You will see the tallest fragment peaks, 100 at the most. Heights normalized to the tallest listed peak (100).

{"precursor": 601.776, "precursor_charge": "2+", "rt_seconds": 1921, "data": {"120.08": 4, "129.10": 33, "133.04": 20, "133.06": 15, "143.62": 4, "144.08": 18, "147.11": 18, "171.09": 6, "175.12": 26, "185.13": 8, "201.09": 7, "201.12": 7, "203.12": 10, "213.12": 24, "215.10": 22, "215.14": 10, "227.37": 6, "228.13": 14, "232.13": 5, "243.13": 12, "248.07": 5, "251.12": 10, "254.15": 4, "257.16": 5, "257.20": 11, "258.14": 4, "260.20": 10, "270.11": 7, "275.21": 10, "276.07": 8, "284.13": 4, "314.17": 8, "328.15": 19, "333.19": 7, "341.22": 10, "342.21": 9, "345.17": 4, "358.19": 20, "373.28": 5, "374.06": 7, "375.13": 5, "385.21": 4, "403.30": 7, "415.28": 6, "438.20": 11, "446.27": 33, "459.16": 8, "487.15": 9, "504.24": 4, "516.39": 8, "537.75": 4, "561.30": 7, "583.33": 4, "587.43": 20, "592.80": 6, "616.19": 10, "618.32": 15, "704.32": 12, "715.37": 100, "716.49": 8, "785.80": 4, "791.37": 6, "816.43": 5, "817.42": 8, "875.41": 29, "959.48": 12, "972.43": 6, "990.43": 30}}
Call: (+42.01)-AVDC(+57.02)PGDLGTR - 99%
Elemental formula: C48H79N15O19S
Calculated mass: 1201.5397 Da
Intensity explained: 49%
Neutral mass: 1201.537 Da
Peak identities: y1 at 175.12, y3 at 333.19, y4 at 446.27, y5 at 561.30, y6 at 618.32, y7 at 715.37, y7++ at 358.19, y8 at 875.41, y8++ at 438.20, y9 at 990.43, b2 at 213.12, b3 at 328.15, y9-H2O at 972.43, a2 at 185.13, internal VD at 215.10, internal DC(+57.02)-CO at 248.07, internal PGD at 270.11, internal DC(+57.02) at 276.07, internal VDC(+57.02) at 375.13, C(cam) immonium at 133.04

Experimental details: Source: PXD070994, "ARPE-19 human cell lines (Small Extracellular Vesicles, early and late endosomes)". The sample is from Homo sapiens. Fractions in SDS/DTT were cleaned with 8 M urea on filter columns, reduced and alkylated, then trypsin-digested overnight. Nano-LC on in-house C18 columns with a 113 min gradient, positive-mode top-15 DDA HCD on an Orbitrap; label-free. Sample conditions: strain: ARPE-19; material: late endosomes; genotype: wild type. Cleavage enzyme: trypsin. Mass spectrometer: Q Exactive HF.